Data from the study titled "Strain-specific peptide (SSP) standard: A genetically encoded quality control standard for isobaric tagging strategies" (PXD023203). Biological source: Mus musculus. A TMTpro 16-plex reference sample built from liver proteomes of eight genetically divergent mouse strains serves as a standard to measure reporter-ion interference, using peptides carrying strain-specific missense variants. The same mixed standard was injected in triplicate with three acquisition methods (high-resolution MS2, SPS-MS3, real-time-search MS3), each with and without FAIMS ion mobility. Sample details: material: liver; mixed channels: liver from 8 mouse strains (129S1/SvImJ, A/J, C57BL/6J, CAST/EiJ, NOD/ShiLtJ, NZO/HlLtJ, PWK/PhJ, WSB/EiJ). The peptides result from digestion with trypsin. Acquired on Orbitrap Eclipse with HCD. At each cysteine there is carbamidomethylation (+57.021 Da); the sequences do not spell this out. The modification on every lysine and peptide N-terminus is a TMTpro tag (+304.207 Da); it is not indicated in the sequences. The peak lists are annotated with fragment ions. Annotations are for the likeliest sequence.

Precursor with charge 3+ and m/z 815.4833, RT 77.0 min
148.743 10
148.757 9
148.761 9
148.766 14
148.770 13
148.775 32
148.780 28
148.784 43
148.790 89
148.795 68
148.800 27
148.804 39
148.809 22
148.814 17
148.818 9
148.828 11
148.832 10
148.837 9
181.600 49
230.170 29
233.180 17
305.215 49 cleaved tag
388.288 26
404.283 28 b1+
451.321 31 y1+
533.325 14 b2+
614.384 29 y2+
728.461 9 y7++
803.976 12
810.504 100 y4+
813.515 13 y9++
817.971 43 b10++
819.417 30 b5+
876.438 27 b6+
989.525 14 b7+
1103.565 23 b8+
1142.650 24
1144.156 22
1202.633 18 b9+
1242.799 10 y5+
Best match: VENGDGINVKPVYK 0.75; VENGDGLNVKPVYK 0.25